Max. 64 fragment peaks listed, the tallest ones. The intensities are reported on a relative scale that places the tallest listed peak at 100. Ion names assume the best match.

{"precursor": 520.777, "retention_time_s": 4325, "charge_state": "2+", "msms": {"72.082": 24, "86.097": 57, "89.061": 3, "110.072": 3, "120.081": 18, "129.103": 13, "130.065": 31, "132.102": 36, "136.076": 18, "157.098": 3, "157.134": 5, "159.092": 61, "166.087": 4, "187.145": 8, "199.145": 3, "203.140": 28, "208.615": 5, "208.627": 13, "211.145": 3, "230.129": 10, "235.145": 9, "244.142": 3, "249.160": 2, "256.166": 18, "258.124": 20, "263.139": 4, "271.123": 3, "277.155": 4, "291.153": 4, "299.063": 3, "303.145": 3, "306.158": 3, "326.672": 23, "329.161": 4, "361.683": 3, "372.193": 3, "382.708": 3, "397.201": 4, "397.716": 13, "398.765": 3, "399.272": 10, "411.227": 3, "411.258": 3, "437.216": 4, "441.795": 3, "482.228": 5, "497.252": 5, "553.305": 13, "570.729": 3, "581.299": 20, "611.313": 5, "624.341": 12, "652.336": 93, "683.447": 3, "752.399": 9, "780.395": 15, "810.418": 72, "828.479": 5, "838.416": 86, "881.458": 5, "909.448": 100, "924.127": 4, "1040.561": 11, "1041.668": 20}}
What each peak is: imm. V at 72.082, imm. L/I at 86.097, imm. H at 110.072, int GV-CO at 129.103, y1 at 132.102, int GV at 157.098, imm. W at 159.092, y2 at 203.140, int AW-CO at 230.129, int AW at 258.124, b2-NH3 at 271.123, b5++ at 291.153, b6++ at 326.672, int AWA at 329.161, b4 at 482.228, a5 at 553.305, b5 at 581.299, a6 at 624.341, b6 at 652.336, a7 at 810.418, b7 at 838.416, a8 at 881.458, b8 at 909.448
Call: MRHGVAWAL, confident
Modifications: none | Share of listed intensity explained: 71% | Bond coverage: 5 of 8 | Stretches of unproven order: M1-G4

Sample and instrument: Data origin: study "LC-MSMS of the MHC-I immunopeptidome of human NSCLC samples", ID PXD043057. This one is from Homo sapiens. The sample: material: lung tumor tissue; clinical group: non-small cell lung carcinoma; extract: MHC class I immunoprecipitation (W6/32), eluted peptides. No digest: the peptides were measured without adding a protease. The peptides were measured on orbitrap.